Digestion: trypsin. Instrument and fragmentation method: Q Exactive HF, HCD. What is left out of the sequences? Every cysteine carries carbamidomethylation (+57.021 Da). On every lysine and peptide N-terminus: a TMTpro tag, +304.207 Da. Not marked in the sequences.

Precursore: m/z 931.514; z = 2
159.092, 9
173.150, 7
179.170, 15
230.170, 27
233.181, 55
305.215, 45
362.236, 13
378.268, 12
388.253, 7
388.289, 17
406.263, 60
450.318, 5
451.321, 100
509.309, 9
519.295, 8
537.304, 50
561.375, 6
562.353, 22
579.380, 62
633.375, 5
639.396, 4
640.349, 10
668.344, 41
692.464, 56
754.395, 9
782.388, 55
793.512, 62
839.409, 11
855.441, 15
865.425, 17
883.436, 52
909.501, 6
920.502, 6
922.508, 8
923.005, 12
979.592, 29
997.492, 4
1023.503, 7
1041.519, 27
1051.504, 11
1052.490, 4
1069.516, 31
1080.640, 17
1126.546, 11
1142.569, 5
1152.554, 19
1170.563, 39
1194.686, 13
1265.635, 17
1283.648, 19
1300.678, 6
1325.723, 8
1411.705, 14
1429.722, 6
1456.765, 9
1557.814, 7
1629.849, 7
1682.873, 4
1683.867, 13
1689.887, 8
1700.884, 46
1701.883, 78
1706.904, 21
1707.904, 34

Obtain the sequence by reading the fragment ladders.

Since the precursor at m/z 931.514 has charge 2+, its neutral mass is 1861.013 Da.

y series | from C-terminus | start H2O + H+ (19.018):
y1 451.321: +432.303 = K(+304.21)
y2 579.380: +128.059 = Q
y3 692.464: +113.084 = L/I
y4 793.512: +101.048 = T
y5 979.592: +186.080 = W
y6 1080.640: +101.048 = T
y7 1194.686: +114.046 = N
y8 1325.723: +131.037 = M
y9 1456.765: +131.042 = M
Beyond the last y ion, up to the whole peptide (MH+): 405.26 = T with the terminal +304.21

The b ladder begins at 1.007 (a proton) and is read from the N-terminus:
b1 406.263: +405.256 = T with the terminal +304.21
b2 537.304: +131.041 = M
b3 668.344: +131.040 = M
b4 782.388: +114.044 = N
b5 883.436: +101.048 = T
b6 1069.516: +186.080 = W
b7 1170.563: +101.047 = T
b8 1283.648: +113.085 = L/I
b9 1411.705: +128.057 = Q
Interval from the last b ion to the full peptide (MH+ less H2O): 432.31 = K(+304.21)

We match the spectrum to TMMNTWTLQK, calculated mass 1861.009 Da. Telling L from I takes more than these masses.

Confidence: 99%
Ions assigned: 159.09 imm(W); 305.22 tag ion; 378.27 a1; 406.26 b1; 451.32 y1; 509.31 a2; 519.30 b2-H2O; 537.30 b2; 562.35 y2-NH3; 579.38 y2; 640.35 a3; 668.34 b3; 692.46 y3; 754.40 a4; 782.39 b4; 793.51 y4; 855.44 a5; 865.43 b5-H2O; 883.44 b5; 922.51 prec-H2O++; 923.01 prec-NH3++; 979.59 y5; 1041.52 a6; 1051.50 b6-H2O; 1052.49 b6-NH3; 1069.52 b6; 1080.64 y6; 1142.57 a7; 1152.55 b7-H2O; 1170.56 b7; 1194.69 y7; 1265.64 b8-H2O; 1283.65 b8; 1325.72 y8; 1411.71 b9; 1456.77 y9